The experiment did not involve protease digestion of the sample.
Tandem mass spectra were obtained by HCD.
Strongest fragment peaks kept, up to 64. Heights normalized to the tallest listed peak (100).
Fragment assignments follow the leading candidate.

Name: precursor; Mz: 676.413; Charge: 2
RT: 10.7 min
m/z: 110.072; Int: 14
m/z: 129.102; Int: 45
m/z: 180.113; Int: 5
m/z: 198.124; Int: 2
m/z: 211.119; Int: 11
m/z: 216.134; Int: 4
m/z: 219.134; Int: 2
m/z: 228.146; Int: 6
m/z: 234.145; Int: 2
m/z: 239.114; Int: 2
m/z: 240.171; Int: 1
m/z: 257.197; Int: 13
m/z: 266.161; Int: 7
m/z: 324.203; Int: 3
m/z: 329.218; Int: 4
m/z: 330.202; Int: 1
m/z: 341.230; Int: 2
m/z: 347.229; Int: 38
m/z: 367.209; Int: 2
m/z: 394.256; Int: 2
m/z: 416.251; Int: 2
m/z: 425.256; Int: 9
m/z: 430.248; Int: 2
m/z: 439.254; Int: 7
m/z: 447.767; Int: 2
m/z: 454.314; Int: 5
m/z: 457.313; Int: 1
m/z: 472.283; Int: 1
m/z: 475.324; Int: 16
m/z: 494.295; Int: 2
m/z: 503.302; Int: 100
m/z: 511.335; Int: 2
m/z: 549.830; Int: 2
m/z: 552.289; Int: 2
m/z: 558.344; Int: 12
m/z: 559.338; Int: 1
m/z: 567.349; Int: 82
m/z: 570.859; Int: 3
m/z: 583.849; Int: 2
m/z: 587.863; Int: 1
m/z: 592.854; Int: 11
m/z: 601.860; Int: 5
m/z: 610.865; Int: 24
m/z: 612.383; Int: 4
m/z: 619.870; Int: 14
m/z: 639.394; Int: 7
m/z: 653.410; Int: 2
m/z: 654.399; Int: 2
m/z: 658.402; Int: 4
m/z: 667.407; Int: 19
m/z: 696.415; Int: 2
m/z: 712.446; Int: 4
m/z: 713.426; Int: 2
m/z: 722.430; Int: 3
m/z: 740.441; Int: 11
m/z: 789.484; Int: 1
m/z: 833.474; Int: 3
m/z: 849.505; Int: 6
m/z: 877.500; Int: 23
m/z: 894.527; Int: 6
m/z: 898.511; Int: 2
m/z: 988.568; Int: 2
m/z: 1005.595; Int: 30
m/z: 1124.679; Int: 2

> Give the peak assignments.
219.134 is y2, 347.229 is y3, 475.324 is y4, 612.383 is y5, 713.426 is y6, 898.511 is y8, 1124.679 is y10, 228.146 is b2, 341.230 is b3, 454.314 is b4, 511.335 is b5, 639.394 is b6, 740.441 is b7, 877.500 is b8, 439.254 is b8 2+, 1005.595 is b9, 503.302 is b9 2+, 567.349 is b10 2+, 610.865 is b11 2+, 329.218 is y3-H2O, 330.202 is y3-NH3, 457.313 is y4-H2O, 211.119 is b2-NH3, 324.203 is b3-NH3, 722.430 is b7-H2O, 430.248 is b8-H2O 2+, 988.568 is b9-NH3, 494.295 is b9-H2O 2+, 558.344 is b10-H2O 2+, 601.860 is b11-H2O 2+, 712.446 is a7, 849.505 is a8, 667.407 is p-H2O 2+, 198.124 is internal KS-H2O, 216.134 is internal KS, 239.114 is internal TH, 257.197 is internal KK, 266.161 is internal HK, 367.209 is internal THK, 394.256 is internal HKK, 110.072 is imm H

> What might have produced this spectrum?
1. ARILGQTHKKSL: 99%

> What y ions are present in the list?
y2, y3, y4, y5, y6, y8 and y10.

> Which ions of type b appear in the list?
b2, b3, b4, b5, b6, b7, b8, b9, b10 and b11.

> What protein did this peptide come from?
Glucose-6-phosphatase catalytic subunit 1 (G6pc1, P35576), residues 346 to 357.